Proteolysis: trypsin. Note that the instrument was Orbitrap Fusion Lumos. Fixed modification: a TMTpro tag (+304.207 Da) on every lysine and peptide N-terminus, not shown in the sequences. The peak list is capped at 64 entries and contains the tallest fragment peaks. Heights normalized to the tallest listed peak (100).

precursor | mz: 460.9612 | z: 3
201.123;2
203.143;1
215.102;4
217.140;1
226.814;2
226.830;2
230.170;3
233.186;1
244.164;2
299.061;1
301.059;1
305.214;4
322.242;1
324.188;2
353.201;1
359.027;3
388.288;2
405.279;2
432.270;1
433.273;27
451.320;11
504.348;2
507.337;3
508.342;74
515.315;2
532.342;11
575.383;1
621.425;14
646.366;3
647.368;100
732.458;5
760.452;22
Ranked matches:
* QVDILGK (prob. 95%)
Mods: only the fixed ones | Formula: C50[13C]14H111N11[15N]4O17 | Share of listed intensity explained: 89% | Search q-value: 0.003 | Residues whose order the peaks leave open: none
Ion assignments: 451.32 is y1, 508.34 is y2, 621.43 is y3, 433.27 is b1, 532.34 is b2, 647.37 is b3, 760.45 is b4, 515.32 is b2-NH3, 405.28 is a1, 504.35 is a2, 732.46 is a4, 215.10 is VD internal, 305.21 is cleaved tag